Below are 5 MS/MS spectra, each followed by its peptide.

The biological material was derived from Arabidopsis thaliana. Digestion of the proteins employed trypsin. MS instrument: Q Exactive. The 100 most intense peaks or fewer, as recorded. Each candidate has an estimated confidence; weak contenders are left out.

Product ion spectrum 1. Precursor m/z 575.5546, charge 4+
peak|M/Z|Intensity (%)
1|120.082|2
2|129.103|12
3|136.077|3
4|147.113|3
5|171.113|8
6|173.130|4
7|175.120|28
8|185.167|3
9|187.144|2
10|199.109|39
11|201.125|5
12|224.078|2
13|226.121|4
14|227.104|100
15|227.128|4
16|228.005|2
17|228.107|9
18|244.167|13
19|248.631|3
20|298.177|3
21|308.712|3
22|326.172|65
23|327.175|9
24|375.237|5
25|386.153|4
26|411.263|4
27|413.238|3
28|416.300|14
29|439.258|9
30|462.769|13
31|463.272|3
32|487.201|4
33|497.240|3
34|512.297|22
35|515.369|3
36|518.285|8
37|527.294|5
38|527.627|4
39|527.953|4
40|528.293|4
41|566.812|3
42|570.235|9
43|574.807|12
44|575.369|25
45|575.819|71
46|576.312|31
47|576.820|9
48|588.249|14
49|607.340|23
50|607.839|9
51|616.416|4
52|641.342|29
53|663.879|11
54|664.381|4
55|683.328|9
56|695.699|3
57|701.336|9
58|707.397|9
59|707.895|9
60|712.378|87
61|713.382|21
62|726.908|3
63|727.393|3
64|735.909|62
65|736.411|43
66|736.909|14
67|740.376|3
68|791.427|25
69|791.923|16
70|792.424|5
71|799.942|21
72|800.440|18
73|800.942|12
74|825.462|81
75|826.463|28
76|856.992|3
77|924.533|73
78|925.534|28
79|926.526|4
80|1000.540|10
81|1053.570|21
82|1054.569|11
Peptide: TPQC[+57.0215]TIQGSIGRPGDDTVLKR [99%]
Calculated monoisotopic mass: 2298.1750 Da; Error: +6.2 ppm; Explained intensity: 34%
Matched peaks: y1 175.120, y3 416.300, y4 515.369, y5 616.416, y5++ 308.712, y9 1000.540, y11++ 607.340, y12++ 663.879, y13++ 707.397, y14++ 735.909, y15++ 799.942, b2 199.109, b4 487.201, b5 588.249, b6 701.336, y14-H2O++ 726.908, y14-NH3++ 727.393, y15-NH3++ 791.427, b5-H2O 570.235, b6-H2O 683.328, a2 171.113, int. PQC[+57.0215] 386.153, y11++ M+1 607.839, y12++ M+1 664.381, y13++ M+1 707.895, y14++ M+1 736.411, y14++ M+2 736.909, y15-NH3++ M+1 791.923, y15-NH3++ M+2 792.424, y15++ M+1 800.440, y15++ M+2 800.942

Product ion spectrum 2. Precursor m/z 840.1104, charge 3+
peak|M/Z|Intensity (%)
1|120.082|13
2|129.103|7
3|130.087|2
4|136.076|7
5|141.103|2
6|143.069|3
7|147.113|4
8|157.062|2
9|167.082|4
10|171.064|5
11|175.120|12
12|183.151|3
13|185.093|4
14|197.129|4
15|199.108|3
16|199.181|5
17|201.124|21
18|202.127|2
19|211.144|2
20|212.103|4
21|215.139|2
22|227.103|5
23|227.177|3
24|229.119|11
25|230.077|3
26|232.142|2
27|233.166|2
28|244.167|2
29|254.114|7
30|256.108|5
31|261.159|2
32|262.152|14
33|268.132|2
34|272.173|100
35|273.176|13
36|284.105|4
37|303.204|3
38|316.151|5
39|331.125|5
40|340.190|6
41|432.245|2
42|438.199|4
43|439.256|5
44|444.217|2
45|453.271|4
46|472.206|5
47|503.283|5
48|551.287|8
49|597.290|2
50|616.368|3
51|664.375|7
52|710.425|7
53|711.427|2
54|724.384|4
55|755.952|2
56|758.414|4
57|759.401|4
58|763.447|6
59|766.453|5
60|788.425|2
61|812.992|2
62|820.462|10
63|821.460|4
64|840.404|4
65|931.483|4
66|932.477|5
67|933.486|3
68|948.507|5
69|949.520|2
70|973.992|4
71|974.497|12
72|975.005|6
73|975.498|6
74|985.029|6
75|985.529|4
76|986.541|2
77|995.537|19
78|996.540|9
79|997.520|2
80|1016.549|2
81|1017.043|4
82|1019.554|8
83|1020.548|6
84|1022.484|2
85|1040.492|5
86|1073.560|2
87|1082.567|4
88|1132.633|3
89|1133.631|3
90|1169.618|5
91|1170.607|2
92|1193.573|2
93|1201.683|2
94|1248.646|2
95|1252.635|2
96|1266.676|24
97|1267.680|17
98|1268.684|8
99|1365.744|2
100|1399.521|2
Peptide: DLSSSPNPELIVPSSPTSPIIDPR [99%]
Calculated monoisotopic mass: 2517.2962 Da; Error: +5.2 ppm; Explained intensity: 56%
Matched peaks: y1 175.120, y2 272.173, y6 710.425, y9 995.537, y10 1082.567, y11 1169.618, y12 1266.676, y13 1365.744, b2 229.119, b3 316.151, b10 1040.492, b12 1252.635, y12-H2O 1248.646, b5-H2O 472.206, b10-H2O 1022.484, a2 201.124, int. SP-H2O 167.082, int. PI-CO 183.151, int. SP 185.093, int. VP 197.129, int. PT 199.108, int. LI-CO 199.181, int. PI 211.144, int. PN 212.103, int. PE 227.103, int. LI 227.177, int. PEL 340.190, int. PNPE 438.199, int. PIID 439.256, int. PELI 453.271, int. PNPEL 551.287, a2 M+1 202.127, y2 M+1 273.176, y6 M+1 711.427, y9 M+1 996.540, y12 M+1 1267.680, y12 M+2 1268.684

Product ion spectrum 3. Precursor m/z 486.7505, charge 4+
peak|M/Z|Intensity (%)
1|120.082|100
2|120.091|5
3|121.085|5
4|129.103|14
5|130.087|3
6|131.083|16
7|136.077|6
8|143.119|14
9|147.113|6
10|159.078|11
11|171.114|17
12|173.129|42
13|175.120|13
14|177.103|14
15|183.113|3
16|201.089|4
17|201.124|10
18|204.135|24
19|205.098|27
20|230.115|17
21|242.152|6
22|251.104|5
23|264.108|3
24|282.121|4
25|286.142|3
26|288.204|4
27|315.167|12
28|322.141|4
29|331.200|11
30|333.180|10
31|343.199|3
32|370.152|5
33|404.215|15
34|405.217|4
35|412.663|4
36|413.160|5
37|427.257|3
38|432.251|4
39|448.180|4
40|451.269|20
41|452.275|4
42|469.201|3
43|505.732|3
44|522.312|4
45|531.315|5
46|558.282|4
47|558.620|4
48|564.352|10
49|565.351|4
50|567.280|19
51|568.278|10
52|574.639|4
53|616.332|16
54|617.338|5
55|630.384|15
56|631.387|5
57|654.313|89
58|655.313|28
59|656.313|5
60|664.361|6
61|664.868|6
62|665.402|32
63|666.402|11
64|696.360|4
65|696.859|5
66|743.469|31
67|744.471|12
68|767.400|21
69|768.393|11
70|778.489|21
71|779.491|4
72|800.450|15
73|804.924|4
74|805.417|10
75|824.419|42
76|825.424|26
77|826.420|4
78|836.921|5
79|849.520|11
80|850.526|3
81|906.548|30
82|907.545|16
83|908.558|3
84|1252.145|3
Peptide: ASISGHSM[+15.9949]GGHGALTIYLR [99%]
Calculated monoisotopic mass: 1942.9683 Da; Error: +2.3 ppm; Explained intensity: 26%
Matched peaks: y1 175.120, y2 288.204, y3 451.269, y4 564.352, y5 665.402, y6 778.489, y7 849.520, y8 906.548, y9++ 522.312, y13++ 696.360, y16++ 836.921, y16+++ 558.282, b2 159.078, y13-CH4SO++ 664.361, y16-CH4SO++ 804.924, a2 131.083, int. GAL 242.152, int. SGH 282.121, int. GALT 343.199, immonium Y 136.077, y3 M+1 452.275, y16+++ M+1 558.620, y4 M+1 565.351, y13-CH4SO++ M+1 664.868, y5 M+1 666.402, y13++ M+1 696.859, y6 M+1 779.491, y7 M+1 850.526, y8 M+1 907.545

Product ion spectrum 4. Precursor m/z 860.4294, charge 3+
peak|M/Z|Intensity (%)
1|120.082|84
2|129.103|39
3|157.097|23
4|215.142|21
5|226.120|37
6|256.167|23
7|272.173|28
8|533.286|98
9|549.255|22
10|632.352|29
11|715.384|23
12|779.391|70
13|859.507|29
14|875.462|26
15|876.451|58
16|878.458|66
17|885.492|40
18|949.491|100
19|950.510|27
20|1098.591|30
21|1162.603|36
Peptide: GVVATTDAVEGC[+57.0215]TGVNVAVM[+15.9949]VGGFPR [90%]
Calculated monoisotopic mass: 2578.2520 Da; Error: +5.6 ppm; Explained intensity: 70%
Matched peaks: y2 272.173, y5 533.286, y6 632.352, y7 779.391, y8 878.458, y9 949.491, y11 1162.603, b2 157.097, b3 256.167, y9-CH4SO 885.492, a2 129.103, immonium F 120.082

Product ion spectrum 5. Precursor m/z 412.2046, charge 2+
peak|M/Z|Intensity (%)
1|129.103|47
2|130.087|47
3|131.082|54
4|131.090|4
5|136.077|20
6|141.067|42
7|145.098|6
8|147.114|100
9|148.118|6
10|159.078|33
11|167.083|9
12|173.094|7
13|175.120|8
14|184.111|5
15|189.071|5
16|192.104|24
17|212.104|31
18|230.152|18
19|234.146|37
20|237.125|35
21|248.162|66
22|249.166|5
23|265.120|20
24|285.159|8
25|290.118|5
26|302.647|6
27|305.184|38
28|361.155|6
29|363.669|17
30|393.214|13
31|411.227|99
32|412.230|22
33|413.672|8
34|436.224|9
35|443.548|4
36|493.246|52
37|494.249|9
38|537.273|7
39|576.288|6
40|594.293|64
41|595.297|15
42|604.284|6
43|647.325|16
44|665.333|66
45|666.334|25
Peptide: GTATGMASK [99%]
Calculated monoisotopic mass: 822.3906 Da; Error: +5.0 ppm; Explained intensity: 65%
Matched peaks: y1 147.114, y2 234.146, y3 305.184, y4 436.224, y5 493.246, y6 594.293, y7 665.333, b2 159.078, y1-H2O 129.103, y1-NH3 130.087, y6-H2O 576.288, y7-H2O 647.325, b2-H2O 141.067, b3-H2O 212.104, a2 131.082, int. TA-CO 145.098, int. TA 173.094, int. GM 189.071, int. TGM 290.118, int. ATGM 361.155, y1-NH3 M+1 131.090, y1 M+1 148.118, y5 M+1 494.249, y6 M+1 595.297, y7 M+1 666.334